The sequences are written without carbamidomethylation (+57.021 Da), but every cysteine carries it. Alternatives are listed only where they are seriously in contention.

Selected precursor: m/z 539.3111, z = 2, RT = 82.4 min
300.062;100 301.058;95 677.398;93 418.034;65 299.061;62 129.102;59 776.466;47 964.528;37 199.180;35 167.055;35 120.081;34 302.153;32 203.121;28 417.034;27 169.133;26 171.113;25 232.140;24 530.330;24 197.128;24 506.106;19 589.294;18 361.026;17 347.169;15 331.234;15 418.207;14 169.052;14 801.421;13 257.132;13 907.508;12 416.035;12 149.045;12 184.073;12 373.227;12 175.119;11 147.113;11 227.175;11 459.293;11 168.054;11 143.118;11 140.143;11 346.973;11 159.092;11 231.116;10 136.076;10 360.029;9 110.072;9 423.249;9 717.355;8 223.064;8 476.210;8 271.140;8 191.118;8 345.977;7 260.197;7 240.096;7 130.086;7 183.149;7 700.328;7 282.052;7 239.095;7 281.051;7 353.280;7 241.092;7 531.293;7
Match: LGMVFAQALK
Match probability: 0.99
Monoisotopic mass: 1076.6052 Da
Error: +2.2 ppm
Explained intensity: 35%
Backbone bonds with an ion: 9 of 9
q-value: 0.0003
Source protein: Anthranilate phosphoribosyltransferase (A0A0F7SJ56)
Position in protein: 218-227
Protein's organism: Phaffia rhodozyma
Precursor neutral mass: 1076.608 Da
Order not shown by the fragments: none
Peak annotations: 147.113 -> y1, 260.197 -> y2, 331.234 -> y3, 459.293 -> y4, 530.330 -> y5, 677.398 -> y6, 776.466 -> y7, 907.508 -> y8, 964.528 -> y9, 171.113 -> b2, 302.153 -> b3, 129.102 -> y1-H2O, 130.086 -> y1-NH3, 143.118 -> a2, 271.140 -> int. AQA, 347.169 -> int. FAQ, 418.207 -> int. FAQA, 120.081 -> immonium F

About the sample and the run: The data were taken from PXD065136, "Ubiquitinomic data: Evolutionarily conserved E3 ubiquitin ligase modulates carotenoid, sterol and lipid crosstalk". Derived from Phaffia rhodozyma. Recorded for this sample: strain: CBS 6938; material: cells; time: 12 h culture; extract: K-ε-GG ubiquitin remnant peptide enrichment. Enzyme used for proteolysis: trypsin. MS2 spectra: HCD, acquired on Q Exactive HF-X.